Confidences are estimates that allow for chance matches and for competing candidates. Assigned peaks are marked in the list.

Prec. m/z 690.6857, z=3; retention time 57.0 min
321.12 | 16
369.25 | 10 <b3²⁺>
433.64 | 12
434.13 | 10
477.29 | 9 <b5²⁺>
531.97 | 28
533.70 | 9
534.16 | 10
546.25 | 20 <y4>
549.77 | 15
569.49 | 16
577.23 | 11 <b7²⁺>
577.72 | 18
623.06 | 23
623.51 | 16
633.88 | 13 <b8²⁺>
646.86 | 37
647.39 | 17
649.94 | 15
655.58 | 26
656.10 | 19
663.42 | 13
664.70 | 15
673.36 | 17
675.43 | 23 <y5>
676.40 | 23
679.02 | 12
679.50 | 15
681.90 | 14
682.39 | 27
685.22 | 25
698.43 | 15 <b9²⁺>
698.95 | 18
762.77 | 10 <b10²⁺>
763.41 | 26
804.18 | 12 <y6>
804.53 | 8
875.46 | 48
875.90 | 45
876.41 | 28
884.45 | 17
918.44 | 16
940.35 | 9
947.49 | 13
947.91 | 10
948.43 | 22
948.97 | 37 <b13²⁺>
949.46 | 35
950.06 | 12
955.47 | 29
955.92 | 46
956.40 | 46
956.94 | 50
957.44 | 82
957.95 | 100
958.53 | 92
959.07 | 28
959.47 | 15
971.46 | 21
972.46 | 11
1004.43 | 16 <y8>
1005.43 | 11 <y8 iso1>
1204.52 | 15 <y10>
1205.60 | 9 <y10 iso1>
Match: [+304.2071]-RFEESLSLEEQNER - 90%
Intensity explained: 14%; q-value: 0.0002

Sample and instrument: organism=Streptomyces formicae. Experimental condition: material: whole-cell biomass; medium: SFM agar; time: 5 days growth. Protein cleavage by trypsin. Mass spectrometer Orbitrap Eclipse, fragmentation CID. Low-resolution MS/MS; allow 0.5 m/z on fragment masses.